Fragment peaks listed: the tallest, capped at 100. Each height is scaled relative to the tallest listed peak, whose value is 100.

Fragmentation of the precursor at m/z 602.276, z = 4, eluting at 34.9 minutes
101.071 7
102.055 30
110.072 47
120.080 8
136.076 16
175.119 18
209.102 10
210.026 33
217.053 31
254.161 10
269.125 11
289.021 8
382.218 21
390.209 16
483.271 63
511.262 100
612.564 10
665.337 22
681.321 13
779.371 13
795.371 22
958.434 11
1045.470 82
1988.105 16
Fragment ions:
m/z 175.119: y1 +R
m/z 390.209: y3 +SQ
m/z 681.321: y5 +QY
m/z 795.371: y6 +N
m/z 958.434: y7 +Y
m/z 1045.470: y8 +S
m/z 254.161: b2 +RP
m/z 382.218: b4 +GA
m/z 511.262: b5 +E
m/z 665.337: b7 +PG
m/z 779.371: b8 +N
m/z 209.102: int(AH)
m/z 269.125: int(PGN)
m/z 101.071: Q immonium
m/z 102.055: E immonium
m/z 110.072: H immonium
m/z 136.076: Y immonium
Rank 1: RPGAEPGNEGSTAHSYNQYSQR
Reliability: 99%
PTMs: none; Chemical formula: C99H148N34O37; Monoisotopic mass: 2405.0745 Da; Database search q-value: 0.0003; Observed mass: 2405.075 Da; Residues the ladder does not order: R1-P2, G3-A4, P6-G7, E9-H14, Q18-Y19, S20-Q21

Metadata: Protease: trypsin. The instrument was Q Exactive HF.